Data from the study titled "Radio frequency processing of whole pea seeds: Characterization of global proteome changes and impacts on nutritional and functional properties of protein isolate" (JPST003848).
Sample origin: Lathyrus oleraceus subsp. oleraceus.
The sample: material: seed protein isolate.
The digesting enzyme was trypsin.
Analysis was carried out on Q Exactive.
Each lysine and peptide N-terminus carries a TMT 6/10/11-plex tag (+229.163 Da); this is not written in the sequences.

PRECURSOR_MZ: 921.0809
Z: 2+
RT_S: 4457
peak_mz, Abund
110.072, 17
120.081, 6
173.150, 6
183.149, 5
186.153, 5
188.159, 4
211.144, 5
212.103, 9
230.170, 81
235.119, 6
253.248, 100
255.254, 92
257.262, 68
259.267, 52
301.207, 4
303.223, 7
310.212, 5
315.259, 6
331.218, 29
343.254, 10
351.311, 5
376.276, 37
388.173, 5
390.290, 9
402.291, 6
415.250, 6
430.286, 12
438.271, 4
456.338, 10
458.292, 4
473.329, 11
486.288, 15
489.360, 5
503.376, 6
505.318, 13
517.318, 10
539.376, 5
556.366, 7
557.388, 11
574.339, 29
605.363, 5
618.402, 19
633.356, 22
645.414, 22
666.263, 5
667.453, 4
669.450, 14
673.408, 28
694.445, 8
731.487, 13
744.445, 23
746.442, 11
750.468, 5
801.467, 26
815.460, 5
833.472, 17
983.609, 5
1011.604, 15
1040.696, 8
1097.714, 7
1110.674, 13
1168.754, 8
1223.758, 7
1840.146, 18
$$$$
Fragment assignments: 230.170 cleaved tag; 303.223 a1; 310.212 int(PLV); 331.218 b1; 376.276 y1; 402.291 a2; 430.286 b2; 505.318 y2; 517.318 b3; 574.339 b4; 618.402 y3; 645.414 a5; 673.408 b5; 731.487 y4; 744.445 b6; 801.467 b7; 983.609 a9; 1011.604 b9; 1040.696 y7; 1097.714 y8; 1110.674 b10; 1168.754 y9; 1223.758 b11
Hits:
- TVSGVAGPLVILEK (prob. 99%)
Calculated mass: 1840.1439 Da; Mass error: +1.8 ppm; Explained intensity: 41%; Bond coverage: 12 of 13; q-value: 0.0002; Order taken from the database: P8-L9